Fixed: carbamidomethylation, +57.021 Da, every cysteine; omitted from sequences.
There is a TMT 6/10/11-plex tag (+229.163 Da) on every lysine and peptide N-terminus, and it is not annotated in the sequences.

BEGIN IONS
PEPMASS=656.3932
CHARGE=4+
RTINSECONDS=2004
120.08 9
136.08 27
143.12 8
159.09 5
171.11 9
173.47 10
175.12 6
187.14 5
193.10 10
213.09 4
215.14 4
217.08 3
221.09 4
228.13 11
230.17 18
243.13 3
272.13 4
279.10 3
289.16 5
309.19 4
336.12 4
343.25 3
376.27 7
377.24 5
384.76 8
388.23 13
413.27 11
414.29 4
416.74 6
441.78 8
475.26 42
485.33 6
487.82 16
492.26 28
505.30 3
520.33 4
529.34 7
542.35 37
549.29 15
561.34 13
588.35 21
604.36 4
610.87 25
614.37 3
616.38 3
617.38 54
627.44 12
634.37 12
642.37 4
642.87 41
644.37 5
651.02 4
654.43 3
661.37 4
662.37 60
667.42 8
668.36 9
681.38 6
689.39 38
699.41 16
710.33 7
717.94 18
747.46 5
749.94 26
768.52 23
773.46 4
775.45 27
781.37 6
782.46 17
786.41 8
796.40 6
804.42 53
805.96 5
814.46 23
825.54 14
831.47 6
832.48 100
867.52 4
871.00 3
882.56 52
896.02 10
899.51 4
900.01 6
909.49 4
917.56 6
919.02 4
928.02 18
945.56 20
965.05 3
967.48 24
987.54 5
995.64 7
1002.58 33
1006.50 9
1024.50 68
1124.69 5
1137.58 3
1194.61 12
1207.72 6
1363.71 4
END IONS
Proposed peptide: LAAGILGGLETIYM[Oxidation]KPGSK
Estimated probability: 99%
Modified residues: oxidation on M14 | Mass error: +0.1 ppm | Explained intensity: 40% | Bond coverage: 16 of 18 | From protein: rRNA 2'-O-methyltransferase fibrillarin (CTHT_0067980, G0SGY2) | Residues: 137-155 | Species: Chaetomium thermophilum | Precursor neutral mass: 2621.544 Da | Residues the ladder does not order: G17-S18
Fragment matches: 136.08 imm(Y), 228.13 int LGG, 230.17 cleaved tag, 309.19 y4²⁺, 343.25 b1, 376.27 y1, 414.29 b2, 485.33 b3, 487.82 y5²⁺, 520.33 y3, 529.34 y6-CH4SO²⁺, 542.35 b4, 561.34 y6²⁺, 610.87 y7-CH4SO²⁺, 617.38 y4, 642.87 y7²⁺, 667.42 y8-CH4SO²⁺, 668.36 int YM[Oxidation]K, 699.41 y8²⁺, 717.94 y9-CH4SO²⁺, 749.94 y9²⁺, 768.52 b6, 782.46 y10-CH4SO²⁺, 814.46 y10²⁺, 825.54 b7, 867.52 y12-CH4SO²⁺, 871.00 y11²⁺, 882.56 b8, 896.02 y13-CH4SO²⁺, 899.51 y12²⁺, 900.01 y12²⁺ M+1, 919.02 y13-H2O²⁺, 928.02 y13²⁺, 995.64 b9, 1124.69 b10, 1207.72 b11-H2O

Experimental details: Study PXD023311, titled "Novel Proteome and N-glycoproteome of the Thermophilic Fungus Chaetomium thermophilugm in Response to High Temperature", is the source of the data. The specimen is from Thermochaetoides thermophila. Recorded for this sample: strain: CGMCC 3.17990; material: mycelium; medium: CCM medium; time: 3 days growth; temperature: 30, 50 and 55 °C mixed in one TMT set; fraction: 14. Enzymatic digestion was performed using trypsin. The instrument was Q Exactive Plus, and the fragmentation method was HCD.